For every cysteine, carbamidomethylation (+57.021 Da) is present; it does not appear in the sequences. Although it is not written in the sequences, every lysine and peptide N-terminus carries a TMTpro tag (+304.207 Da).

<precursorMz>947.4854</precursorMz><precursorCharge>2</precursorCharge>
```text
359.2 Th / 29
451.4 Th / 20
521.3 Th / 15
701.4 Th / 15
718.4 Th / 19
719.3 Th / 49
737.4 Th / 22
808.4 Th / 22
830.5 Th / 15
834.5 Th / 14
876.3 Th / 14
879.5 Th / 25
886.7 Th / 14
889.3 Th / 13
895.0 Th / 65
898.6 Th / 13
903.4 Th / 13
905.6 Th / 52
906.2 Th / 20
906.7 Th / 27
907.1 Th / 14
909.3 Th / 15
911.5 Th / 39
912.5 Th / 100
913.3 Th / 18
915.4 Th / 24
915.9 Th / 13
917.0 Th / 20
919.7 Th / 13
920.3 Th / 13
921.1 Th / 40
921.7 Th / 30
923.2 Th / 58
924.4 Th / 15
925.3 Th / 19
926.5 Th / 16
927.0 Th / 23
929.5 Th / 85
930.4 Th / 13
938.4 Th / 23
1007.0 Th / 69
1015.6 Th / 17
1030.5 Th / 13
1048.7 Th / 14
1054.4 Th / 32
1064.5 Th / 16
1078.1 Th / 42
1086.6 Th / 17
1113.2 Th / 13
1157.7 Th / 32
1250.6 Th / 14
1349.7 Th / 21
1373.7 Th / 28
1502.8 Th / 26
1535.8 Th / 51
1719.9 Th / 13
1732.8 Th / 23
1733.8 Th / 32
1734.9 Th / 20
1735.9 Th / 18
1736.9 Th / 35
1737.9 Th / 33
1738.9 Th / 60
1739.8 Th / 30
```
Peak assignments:
b12	1535.8
y11	1157.7
y3	359.2
y13	1373.7
y14	1502.8
b6	879.5
precursor-H2O++	938.4
b4	737.4
b5	808.4
b10	1349.7
y10	1086.6
y9	1015.6
b8	1064.5
y7	830.5
b2	521.3
b9	1250.6
b14	1719.9
Match: SESEAAANWVADALR
Assignment confidence: confident, 99%
Lower-ranked matches: none
Modified residues: only the fixed ones
Chemical formula: C75[13C]7H129N21[15N]2O28
Mass error: +0.5 ppm
Cleavages seen: 10 of 14
Precursor neutral mass: 1892.956 Da
Order taken from the database: S3-E4, A7-N8, A11-D12, A13-L14

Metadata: The sample analysed here came from Streptomyces formicae. The protease used was trypsin. Acquired on Orbitrap Eclipse with CID. The fragment scans are low resolution (about ±0.5 m/z).